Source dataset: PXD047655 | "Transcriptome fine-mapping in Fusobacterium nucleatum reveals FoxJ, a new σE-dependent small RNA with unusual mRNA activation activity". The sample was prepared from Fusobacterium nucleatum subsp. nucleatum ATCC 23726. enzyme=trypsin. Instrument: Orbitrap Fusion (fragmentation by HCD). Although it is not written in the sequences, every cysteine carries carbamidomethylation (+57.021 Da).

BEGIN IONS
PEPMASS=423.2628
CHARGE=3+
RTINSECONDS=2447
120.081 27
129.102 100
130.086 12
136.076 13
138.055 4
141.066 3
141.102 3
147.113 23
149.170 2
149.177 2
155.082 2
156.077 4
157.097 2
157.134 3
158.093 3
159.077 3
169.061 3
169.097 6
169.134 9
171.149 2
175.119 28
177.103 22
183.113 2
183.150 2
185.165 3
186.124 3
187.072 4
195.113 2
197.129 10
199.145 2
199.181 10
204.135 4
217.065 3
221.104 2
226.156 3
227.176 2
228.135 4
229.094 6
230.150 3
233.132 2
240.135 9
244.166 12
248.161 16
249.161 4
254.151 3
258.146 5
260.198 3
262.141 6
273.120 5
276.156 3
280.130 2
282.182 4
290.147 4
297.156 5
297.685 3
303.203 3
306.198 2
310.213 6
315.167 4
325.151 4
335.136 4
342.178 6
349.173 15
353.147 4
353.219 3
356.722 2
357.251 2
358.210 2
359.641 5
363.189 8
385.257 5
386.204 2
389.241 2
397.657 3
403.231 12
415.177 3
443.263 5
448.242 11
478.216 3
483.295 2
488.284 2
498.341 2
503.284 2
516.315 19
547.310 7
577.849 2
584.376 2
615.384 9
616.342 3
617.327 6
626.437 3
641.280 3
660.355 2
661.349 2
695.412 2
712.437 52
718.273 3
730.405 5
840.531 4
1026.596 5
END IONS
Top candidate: IKGEKPVIIDR [firm, 99%]
Molecular formula: C57H102N16O16 | Monoisotopic mass: 1266.7660 Da | Share of listed intensity explained: 26% | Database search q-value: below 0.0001 | Neutral mass: 1266.767 Da
Annotated peaks:
175.119	y1
290.147	y2
403.231	y3
516.315	y4
615.384	y5
712.437	y6
356.722	y6++
840.531	y7
1026.596	y9
577.849	y10++
158.093	y1-NH3
273.120	y2-NH3
386.204	y3-NH3
695.412	y6-NH3
282.182	b3-NH3
141.102	b3-H2O++
297.156	KGE-H2O internal
310.213	PVI internal
315.167	KGE internal
443.263	KGEK internal